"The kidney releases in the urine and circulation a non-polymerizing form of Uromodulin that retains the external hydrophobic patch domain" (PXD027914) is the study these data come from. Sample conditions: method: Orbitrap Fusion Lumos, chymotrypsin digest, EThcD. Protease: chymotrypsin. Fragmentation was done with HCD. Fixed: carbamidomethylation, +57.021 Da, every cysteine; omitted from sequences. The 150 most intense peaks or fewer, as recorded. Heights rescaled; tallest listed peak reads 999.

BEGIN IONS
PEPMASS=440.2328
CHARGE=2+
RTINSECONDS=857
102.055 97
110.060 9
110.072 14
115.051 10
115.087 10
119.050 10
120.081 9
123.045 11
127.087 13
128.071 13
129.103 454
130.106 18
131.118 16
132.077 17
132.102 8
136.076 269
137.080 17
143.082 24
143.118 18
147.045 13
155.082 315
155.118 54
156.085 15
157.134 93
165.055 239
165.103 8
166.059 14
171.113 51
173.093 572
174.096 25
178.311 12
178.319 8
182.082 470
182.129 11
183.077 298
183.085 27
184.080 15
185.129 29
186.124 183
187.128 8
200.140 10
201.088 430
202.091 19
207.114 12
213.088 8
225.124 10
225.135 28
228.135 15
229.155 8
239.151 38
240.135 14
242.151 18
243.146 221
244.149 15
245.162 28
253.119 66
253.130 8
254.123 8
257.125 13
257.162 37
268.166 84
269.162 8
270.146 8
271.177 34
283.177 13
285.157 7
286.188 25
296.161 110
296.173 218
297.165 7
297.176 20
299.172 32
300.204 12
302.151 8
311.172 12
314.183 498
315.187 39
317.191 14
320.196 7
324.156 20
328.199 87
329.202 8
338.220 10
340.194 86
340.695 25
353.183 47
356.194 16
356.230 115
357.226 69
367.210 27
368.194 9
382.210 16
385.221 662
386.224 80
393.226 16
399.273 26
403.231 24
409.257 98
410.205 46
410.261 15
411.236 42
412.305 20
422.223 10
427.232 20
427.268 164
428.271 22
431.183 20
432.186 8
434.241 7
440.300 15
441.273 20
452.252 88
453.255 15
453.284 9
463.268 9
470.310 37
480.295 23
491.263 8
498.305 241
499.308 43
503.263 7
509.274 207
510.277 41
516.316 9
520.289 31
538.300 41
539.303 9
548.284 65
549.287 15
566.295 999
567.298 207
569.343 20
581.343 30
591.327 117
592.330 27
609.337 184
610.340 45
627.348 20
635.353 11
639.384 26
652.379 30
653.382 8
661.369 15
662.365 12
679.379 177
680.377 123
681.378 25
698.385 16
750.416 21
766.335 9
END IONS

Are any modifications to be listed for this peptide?
The answer is no.

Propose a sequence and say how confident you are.
EALGGKAAY
Confidence in the match: high, 99%

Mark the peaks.
a1	102.06
internal GG	115.05
internal AA-CO	115.09
immonium Y	136.08
immonium Y 13C	137.08
internal AA	143.08
internal LG-CO	143.12
internal AL-CO	157.13
internal LG	171.11
a2	173.09
a2 13C	174.10
y1	182.08
b2-H2O	183.08
y1 13C	183.09
b2-H2O 13C	184.08
internal AL	185.13
internal GK	186.12
internal GK 13C	187.13
internal KA	200.14
b2	201.09
b2 13C	202.09
internal LGG	228.14
internal ALG	242.15
internal GGK	243.15
internal GGK 13C	244.15
y2	253.12
y2 13C	254.12
internal GKA	257.16
b6-NH3++	270.15
internal KAA	271.18
b3-H2O	296.16
b3-H2O 13C	297.17
internal ALGG	299.17
internal GGKA	314.18
internal GGKA 13C	315.19
y3	324.16
internal GKAA	328.20
internal GKAA 13C	329.20
y7++	340.19
y7++ 13C	340.70
b4-H2O	353.18
internal LGGK	356.23
b5-H2O	410.21
y4-H2O	434.24
y4	452.25
y4 13C	453.26
y5	509.27
y5 13C	510.28
b6-H2O	538.30
b6-H2O 13C	539.30
y6	566.30
y6 13C	567.30
b7-H2O	609.34
b7-H2O 13C	610.34
b7	627.35
y7	679.38
y7 13C	680.38
y7 13C2	681.38
b8	698.39
y8	750.42

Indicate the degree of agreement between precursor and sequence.
The m/z should be 440.2322 in theory, so the error is +1.4 ppm.